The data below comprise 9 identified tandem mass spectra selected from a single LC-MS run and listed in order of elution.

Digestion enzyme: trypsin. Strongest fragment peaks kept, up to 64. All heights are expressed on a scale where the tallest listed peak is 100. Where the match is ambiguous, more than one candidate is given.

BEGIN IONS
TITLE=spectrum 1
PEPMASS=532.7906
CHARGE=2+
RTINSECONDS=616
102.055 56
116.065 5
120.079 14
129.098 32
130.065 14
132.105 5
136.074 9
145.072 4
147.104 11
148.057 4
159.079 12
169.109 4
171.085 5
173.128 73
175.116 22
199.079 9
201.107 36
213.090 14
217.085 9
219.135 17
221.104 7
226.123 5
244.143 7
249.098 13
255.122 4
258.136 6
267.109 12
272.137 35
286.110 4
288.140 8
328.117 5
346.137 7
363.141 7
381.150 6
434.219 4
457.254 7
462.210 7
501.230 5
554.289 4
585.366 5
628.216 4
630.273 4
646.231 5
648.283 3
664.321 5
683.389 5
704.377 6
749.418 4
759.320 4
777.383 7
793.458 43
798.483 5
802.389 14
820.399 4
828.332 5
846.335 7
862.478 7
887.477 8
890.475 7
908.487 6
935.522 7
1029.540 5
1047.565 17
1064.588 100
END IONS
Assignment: EHNVKPDIL
Match confidence: 85%
PTMs: none
Formula: C47H77N13O15
Calculated mass: 1063.5662 Da
Error: +0.4 ppm
Marked peaks: 102.055 (a1); 132.105 (y1); 249.098 (b2-H2O); 267.109 (b2); 363.141 (b3-H2O); 381.150 (b3); 462.210 (b4-H2O); 585.366 (y5); 798.483 (y7); 802.389 (b7-H2O); 820.399 (b7); 935.522 (y8)

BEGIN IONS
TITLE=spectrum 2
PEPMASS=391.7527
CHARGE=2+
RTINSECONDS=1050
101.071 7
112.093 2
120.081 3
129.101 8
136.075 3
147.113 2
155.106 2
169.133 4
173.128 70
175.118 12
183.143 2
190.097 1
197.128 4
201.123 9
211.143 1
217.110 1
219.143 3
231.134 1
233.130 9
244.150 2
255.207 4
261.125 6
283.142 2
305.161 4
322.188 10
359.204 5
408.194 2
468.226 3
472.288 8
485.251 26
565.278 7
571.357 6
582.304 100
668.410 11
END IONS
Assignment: IPVLPSR with an M+1 precursor
Match confidence: 90%
PTMs: none
Formula: C36H64N10O9
Calculated mass: 780.4858 Da
Marked peaks: 175.118 (y1); 211.143 (b2); 359.204 (y3); 472.288 (y4); 571.357 (y5); 668.410 (y6)

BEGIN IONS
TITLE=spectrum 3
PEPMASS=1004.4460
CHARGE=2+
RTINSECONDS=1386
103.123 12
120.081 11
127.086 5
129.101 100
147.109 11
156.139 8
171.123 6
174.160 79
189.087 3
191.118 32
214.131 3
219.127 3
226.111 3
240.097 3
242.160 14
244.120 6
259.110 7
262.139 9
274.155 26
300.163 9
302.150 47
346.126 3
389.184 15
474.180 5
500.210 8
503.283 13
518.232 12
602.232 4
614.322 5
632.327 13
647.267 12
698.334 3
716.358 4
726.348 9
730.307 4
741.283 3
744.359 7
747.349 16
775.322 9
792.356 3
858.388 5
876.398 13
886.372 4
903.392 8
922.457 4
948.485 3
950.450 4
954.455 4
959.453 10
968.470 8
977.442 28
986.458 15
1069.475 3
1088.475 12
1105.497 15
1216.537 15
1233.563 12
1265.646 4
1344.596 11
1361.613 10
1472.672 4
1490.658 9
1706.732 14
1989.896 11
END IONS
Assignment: [Delta:H(2)C(2)]-FQSEEQQQTEDELQDK
Match confidence: 85%
PTMs: an acetaldehyde adduct on the N-terminus
Calculated mass: 2006.8705 Da
Error: +3.5 ppm
Marked peaks: 120.081 (F immonium); 129.101 (y1-H2O); 262.139 (y2); 274.155 (a2); 302.150 (b2); 346.126 (int(SEE)); 389.184 (b3); 474.180 (int(QSEE)); 500.210 (b4-H2O); 503.283 (y4); 518.232 (b4); 614.322 (y5-H2O); 632.327 (y5); 647.267 (b5); 747.349 (y6); 775.322 (b6); 858.388 (y7-H2O); 876.398 (y7); 886.372 (b7-NH3); 903.392 (b7); 977.442 (y8); 1088.475 (y9-NH3); 1105.497 (y9); 1216.537 (y10-NH3); 1233.563 (y10); 1344.596 (y11-NH3); 1361.613 (y11); 1472.672 (y12-H2O); 1490.658 (y12); 1706.732 (y14)

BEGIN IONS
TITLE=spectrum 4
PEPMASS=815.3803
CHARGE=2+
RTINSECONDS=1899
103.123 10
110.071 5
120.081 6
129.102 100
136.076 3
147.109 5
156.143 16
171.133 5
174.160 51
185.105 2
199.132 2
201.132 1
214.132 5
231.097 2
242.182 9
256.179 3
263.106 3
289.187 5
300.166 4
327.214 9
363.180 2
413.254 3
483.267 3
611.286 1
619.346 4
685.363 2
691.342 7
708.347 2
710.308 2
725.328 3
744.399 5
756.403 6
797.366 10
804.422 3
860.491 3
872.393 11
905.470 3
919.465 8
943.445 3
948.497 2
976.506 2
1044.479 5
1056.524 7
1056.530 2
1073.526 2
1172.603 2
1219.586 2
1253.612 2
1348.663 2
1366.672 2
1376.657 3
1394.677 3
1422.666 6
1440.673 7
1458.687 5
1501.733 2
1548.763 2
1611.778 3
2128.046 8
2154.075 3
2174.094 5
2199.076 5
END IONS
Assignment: DFFYHYATTPPNR with an M+1 precursor
Match confidence: 90%
PTMs: none
Formula: C77H101N19O21
Calculated mass: 1627.7419 Da
Marked peaks: 110.071 (H immonium); 120.081 (F immonium); 136.076 (Y immonium); 263.106 (b2); 483.267 (y4); 685.363 (y6); 756.403 (y7); 919.465 (y8); 1056.524 (y9); 1219.586 (y10)

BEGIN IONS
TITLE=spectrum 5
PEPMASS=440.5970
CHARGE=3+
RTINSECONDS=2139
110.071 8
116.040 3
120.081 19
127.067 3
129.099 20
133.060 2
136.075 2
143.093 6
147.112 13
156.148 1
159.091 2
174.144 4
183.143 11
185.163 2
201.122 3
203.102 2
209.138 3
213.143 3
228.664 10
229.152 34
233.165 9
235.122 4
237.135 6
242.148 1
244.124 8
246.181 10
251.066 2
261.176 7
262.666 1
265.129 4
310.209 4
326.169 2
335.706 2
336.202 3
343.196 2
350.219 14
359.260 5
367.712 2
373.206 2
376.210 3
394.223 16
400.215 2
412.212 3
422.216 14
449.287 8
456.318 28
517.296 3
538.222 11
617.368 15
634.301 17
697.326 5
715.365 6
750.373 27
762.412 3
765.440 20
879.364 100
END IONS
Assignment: LVHVADDIPLVK with an M+1 precursor
Match confidence: 99%
PTMs: none
Formula: C61H103N15O17
Calculated mass: 1317.7656 Da
Marked peaks: 110.071 (H immonium); 147.112 (y1); 185.163 (a2); 228.664 (y4++); 229.152 (y2-NH3); 246.181 (y2); 326.169 (int(DIP)); 336.202 (int(VHV)); 350.219 (b3); 359.260 (y3); 449.287 (b4); 456.318 (y4); 750.373 (b7)

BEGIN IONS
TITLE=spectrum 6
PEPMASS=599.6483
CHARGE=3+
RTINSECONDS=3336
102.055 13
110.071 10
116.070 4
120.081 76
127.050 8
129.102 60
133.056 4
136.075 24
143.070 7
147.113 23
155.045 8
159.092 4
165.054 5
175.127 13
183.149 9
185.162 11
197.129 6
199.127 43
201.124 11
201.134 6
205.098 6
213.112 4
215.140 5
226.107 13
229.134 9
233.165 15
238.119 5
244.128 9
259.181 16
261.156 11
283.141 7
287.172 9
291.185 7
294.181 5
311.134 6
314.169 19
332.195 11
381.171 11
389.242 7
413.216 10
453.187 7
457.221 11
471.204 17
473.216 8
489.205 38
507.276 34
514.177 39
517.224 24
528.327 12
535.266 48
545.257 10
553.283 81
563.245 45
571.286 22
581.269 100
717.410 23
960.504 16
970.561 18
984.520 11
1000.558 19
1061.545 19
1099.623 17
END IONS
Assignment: GNVGFIFTNESLQEIK with an M+1 precursor
Match confidence: 85%
PTMs: none
Formula: C81H126N20O26
Calculated mass: 1794.9152 Da
Marked peaks: 102.055 (E immonium); 120.081 (F immonium); 129.102 (y1-H2O); 147.113 (y1); 155.045 (b2-NH3); 311.134 (b4-NH3); 389.242 (y3); 457.221 (b5-H2O); 571.286 (b6-NH3); 717.410 (y6); 960.504 (y8); 1061.545 (y9)

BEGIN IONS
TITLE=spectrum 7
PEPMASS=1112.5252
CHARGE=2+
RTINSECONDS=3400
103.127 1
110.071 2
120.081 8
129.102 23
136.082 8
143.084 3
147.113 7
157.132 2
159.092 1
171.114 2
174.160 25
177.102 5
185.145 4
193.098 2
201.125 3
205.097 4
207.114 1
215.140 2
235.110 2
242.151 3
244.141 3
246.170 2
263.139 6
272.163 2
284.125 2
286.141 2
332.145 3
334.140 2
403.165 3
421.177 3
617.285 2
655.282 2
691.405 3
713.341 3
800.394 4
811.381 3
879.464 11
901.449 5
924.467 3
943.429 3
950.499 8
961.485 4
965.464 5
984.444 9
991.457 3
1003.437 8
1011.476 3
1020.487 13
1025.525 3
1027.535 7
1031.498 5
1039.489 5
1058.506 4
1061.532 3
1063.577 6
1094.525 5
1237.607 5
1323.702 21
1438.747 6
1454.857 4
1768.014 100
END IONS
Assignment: GFESFSEDPYLAGMATSSVVK with an M+2 precursor
Match confidence: 99%
PTMs: none
Formula: C99H148N22O34S
Calculated mass: 2221.0249 Da
Marked peaks: 120.081 (F immonium); 129.102 (y1-H2O); 147.113 (y1); 177.102 (a2); 205.097 (b2); 242.151 (int(LAG)); 334.140 (b3); 403.165 (b4-H2O); 421.177 (b4); 655.282 (b6); 691.405 (y7); 879.464 (y9); 901.449 (y17++); 950.499 (y10); 1063.577 (y11); 1323.702 (y13); 1438.747 (y14)

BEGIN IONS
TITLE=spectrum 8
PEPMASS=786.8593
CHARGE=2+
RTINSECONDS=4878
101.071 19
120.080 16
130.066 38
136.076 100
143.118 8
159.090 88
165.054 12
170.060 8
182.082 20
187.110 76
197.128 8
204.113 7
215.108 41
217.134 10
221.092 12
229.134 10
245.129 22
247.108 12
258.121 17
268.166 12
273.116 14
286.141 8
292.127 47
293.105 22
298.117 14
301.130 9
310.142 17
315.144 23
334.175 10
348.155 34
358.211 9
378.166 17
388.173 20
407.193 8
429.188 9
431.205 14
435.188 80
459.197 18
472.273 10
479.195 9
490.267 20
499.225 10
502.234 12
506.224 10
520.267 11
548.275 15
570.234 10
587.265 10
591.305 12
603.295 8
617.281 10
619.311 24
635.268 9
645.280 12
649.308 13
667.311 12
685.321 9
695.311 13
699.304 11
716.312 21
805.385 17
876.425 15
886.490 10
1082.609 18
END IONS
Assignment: DVYGIAWASNWQY
Match confidence: 99%
PTMs: none
Formula: C75H97N17O21
Calculated mass: 1571.7045 Da
Error: -0.3 ppm
Marked peaks: 101.071 (Q immonium); 136.076 (Y immonium); 159.090 (W immonium); 182.082 (y1); 187.110 (a2); 310.142 (y2); 334.175 (int(YGI)); 378.166 (b3); 407.193 (a4); 429.188 (int(NWQ)); 435.188 (b4); 459.197 (int(WASN)); 479.195 (y3-NH3); 548.275 (b5); 619.311 (b6); 805.385 (b7); 876.425 (b8)

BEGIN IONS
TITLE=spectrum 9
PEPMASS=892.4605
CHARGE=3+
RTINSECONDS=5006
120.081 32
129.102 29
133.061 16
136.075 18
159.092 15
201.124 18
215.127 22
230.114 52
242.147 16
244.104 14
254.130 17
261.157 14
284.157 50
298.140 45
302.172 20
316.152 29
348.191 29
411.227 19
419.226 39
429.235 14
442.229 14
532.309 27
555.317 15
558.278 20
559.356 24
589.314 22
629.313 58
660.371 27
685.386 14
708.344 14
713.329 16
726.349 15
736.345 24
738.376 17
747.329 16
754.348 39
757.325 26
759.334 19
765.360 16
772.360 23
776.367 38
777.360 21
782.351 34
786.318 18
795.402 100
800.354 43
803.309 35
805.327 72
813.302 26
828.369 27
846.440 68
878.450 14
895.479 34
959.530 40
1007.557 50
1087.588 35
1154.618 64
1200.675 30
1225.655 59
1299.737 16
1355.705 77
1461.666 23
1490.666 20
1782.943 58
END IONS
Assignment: TSLISAVGQENEM[Oxidation]VLQLWQIASNK
Match confidence: 90%
PTMs: oxidation on M13
Formula: C116H191N31O39S
Calculated mass: 2674.3636 Da
Error: -1.5 ppm
Marked peaks: 129.102 (y1-H2O); 159.092 (W immonium); 261.157 (y2); 284.157 (b3-H2O); 302.172 (b3); 348.191 (y3); 419.226 (y4); 532.309 (y5); 555.317 (b6-H2O); 660.371 (y6); 846.440 (y7); 959.530 (y8); 1087.588 (y9); 1200.675 (y10); 1299.737 (y11)